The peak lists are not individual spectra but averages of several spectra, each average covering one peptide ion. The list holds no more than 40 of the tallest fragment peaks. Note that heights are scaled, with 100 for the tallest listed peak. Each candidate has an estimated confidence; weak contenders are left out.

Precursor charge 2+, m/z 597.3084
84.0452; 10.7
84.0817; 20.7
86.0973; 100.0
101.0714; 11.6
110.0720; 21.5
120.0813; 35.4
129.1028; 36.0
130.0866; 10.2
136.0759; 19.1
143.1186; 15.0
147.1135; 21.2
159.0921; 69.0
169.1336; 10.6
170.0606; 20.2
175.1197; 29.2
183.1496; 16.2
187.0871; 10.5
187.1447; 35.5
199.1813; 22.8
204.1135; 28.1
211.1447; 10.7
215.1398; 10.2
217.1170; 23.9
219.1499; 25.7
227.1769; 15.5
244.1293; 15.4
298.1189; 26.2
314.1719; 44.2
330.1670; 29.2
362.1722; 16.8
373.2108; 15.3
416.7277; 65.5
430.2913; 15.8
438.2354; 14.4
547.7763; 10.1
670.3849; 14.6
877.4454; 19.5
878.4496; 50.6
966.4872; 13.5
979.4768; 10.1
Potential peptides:
- VFDMGVDVRR: very likely, 90%
Theoretical neutral mass: 1192.6023 Da | Intensity explained: 24% | Bond coverage: 4 of 9
Peak labels:
immonium F	120.0813
y_1	175.1197
a_2	219.1499
int(VDV)	314.1719
b_3	362.1722
y_7^2+	416.7277
y_3	430.2913
y_9^2+	547.7763

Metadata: The origin of the sample is Escherichia coli. Precursors were fragmented using HCD.